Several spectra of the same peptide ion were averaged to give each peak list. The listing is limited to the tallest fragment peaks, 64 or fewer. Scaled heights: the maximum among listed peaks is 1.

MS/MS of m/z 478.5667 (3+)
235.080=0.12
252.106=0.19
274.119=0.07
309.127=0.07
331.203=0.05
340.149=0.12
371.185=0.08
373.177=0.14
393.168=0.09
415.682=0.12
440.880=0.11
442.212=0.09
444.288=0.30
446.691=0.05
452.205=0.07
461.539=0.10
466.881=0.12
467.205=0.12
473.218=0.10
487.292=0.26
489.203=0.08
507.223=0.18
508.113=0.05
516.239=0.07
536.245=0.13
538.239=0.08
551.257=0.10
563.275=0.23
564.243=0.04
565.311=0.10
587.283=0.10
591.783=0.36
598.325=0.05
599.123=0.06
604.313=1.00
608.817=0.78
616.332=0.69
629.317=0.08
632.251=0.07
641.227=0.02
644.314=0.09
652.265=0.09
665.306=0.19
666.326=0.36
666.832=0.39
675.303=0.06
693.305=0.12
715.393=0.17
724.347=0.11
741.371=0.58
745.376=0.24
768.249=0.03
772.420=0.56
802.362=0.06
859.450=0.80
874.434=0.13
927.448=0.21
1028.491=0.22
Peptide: NHGPTWHC[Carbamidomethyl]IVGR 99%
Modifications: carbamidomethylation on C8
Fragment ions:
y3 331.203
y4 444.288
y5 604.313
y6 741.371
y6++ 371.185
y7 927.448
y8 1028.491
y9++ 563.275
y10++ 591.783
b2 252.106
b3 309.127
b5 507.223
b6 693.305
b7++ 415.682
y5-NH3 587.283
y6-NH3 724.347
b2-NH3 235.080
a6 665.306

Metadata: The sample comes from Zea mays. Fragmentation by CID.